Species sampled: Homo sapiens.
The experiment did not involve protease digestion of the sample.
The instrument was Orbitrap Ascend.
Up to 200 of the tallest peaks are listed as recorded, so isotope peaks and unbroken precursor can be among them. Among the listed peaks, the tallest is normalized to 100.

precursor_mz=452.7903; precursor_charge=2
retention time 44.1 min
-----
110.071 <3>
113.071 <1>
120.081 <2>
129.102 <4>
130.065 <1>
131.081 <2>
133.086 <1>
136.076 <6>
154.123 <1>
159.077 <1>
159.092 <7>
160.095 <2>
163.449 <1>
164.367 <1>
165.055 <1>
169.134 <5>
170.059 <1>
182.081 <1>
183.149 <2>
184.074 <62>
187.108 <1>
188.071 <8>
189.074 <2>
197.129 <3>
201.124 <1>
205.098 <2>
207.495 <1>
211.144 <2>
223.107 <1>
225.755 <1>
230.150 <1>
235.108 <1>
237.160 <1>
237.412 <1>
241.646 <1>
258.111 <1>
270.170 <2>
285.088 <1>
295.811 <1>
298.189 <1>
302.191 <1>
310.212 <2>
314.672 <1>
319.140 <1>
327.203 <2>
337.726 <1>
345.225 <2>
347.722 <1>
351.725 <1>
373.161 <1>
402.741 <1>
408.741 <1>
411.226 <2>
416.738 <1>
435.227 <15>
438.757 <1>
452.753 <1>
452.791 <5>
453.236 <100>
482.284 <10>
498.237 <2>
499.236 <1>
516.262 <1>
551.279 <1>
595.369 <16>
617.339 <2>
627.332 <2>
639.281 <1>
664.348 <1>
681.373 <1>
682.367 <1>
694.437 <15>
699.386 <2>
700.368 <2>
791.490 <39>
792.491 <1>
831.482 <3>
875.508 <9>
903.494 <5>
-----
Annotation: 110.071 -> H immonium, 183.149 -> a2, 211.144 -> b2, 241.646 -> y4^2, 298.189 -> y5^2, 310.212 -> b3, 345.225 -> y3, 347.722 -> y6^2, 452.791 -> p^2, 482.284 -> y4, 595.369 -> y5, 694.437 -> y6, 791.490 -> y7, 792.491 -> y7 M+1
Shortlist: {"LPVLHRVA": "99%"}
PTMs: none
Molecular formula: C42H73N13O9
Calculated monoisotopic mass: 903.5654 Da
Precursor error: +0.7 ppm
Matched intensity: 26%
Bond coverage: 5 of 7
Observed mass: 903.566 Da
Order taken from the database: R6-A8